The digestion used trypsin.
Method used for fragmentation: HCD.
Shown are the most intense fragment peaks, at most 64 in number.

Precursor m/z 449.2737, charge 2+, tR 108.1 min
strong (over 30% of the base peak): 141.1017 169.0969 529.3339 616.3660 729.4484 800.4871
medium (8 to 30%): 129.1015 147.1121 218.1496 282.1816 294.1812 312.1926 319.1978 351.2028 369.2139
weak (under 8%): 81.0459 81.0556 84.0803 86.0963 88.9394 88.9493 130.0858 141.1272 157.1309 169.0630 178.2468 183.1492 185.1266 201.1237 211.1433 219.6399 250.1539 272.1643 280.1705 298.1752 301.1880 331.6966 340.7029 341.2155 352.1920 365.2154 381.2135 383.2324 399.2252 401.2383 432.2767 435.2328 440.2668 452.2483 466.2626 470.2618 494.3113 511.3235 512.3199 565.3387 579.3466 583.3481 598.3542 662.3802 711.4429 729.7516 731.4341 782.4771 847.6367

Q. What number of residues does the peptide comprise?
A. The peptide has 9 residues.

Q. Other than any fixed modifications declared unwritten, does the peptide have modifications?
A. No.

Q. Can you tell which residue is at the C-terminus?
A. It is lysine (K).

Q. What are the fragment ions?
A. {"Imm-K-NH3": 84.0803, "Imm-L/I": 86.0963, "y1-H2O+": 129.1015, "y1-NH3+": 130.0858, "a2+": 141.1017, "y1+": 147.1121, "b2+": 169.0969, "int PL-CO": 183.1492, "int AL": 185.1266, "y2-NH3+": 201.1237, "int PL": 211.1433, "y2+": 218.1496, "b3+": 282.1816, "int PLT-H2O": 294.1812, "int LSP": 298.1752, "y3-H2O+": 301.1880, "int PLT": 312.1926, "y3+": 319.1978, "a4+": 341.2155, "b4-H2O+": 351.2028, "b4+": 369.2139, "int SPLT": 399.2252, "y4+": 432.2767, "precursor-H2O++": 440.2668, "b5+": 466.2626, "y5-H2O+": 511.3235, "y5+": 529.3339, "b6+": 579.3466, "y6-H2O+": 598.3542, "y6+": 616.3660, "b7-H2O+": 662.3802, "y7-H2O+": 711.4429, "y7+": 729.4484, "y8-H2O+": 782.4771, "y8+": 800.4871}

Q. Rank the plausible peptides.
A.
* PALSPLTAK | very high

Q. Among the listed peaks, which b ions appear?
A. b2, b3, b4, b5 and b6.

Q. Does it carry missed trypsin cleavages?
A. No site was missed.